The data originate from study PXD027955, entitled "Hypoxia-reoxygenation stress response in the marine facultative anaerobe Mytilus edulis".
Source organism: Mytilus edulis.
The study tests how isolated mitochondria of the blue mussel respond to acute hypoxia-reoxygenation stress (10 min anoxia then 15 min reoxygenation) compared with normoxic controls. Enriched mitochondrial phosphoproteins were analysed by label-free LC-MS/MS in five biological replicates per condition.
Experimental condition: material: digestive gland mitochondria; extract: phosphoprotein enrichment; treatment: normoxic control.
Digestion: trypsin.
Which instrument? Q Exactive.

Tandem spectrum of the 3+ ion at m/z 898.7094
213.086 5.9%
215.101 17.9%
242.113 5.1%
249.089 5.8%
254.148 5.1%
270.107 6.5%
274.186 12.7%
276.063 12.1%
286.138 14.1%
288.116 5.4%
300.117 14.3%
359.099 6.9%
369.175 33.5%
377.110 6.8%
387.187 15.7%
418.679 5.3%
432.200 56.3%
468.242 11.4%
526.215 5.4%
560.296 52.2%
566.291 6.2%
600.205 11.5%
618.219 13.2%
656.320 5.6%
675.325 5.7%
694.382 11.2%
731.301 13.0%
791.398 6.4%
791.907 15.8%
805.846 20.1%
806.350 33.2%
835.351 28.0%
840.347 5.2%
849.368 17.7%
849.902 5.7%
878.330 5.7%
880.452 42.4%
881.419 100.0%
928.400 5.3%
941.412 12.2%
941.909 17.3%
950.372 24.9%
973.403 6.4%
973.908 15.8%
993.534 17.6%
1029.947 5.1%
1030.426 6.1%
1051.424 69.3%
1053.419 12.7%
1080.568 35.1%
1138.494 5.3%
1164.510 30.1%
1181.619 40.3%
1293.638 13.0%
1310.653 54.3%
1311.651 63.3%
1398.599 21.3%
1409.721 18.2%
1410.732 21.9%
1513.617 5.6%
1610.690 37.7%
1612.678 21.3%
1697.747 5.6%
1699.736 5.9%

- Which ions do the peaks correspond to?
  y(3) +PC(+57.02)R = 432.200; y(4) +K = 560.296; y(5) +D = 675.325; y(6) +C(+57.02) = 835.351; y(7) +D = 950.372; y(8) +T = 1051.424; y(8)++ = 526.215; y(9) +I = 1164.510; y(11) +SF = 1398.599; y(12) +D = 1513.617; y(13) +P = 1610.690; y(13)++ = 805.846; y(14)++ +S = 849.368; y(16)++ +M(+15.99)T = 973.403; y(17)++ +I = 1029.947; y(14)-H2O++ = 840.347; b(3)-H2O = 242.113; b(6)-H2O = 618.219; b(7)-H2O = 731.301; b(8)-H2O = 878.330; internal SPD = 300.117; internal TC(+57.02)D-H2O = 359.099; internal TC(+57.02)D = 377.110; y(13)++ 13C = 806.350

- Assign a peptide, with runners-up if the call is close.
  TGTC(+57.02)DTIM(+15.99)TSPDSFITDC(+57.02)DKPC(+57.02)R, probability 99%
Probably co-isolated: VDATVETSLGEKYEVR, charge 2, m/z 898.46; its peaks: b(2) = 215.101; y(2) = 274.186; b(3) = 286.138; b(4) = 387.187; y(4) = 566.291; y(5) = 694.382; y(7) = 880.452; y(8) = 993.534; y(9) = 1080.568; y(11) = 1310.653; y(12) = 1409.721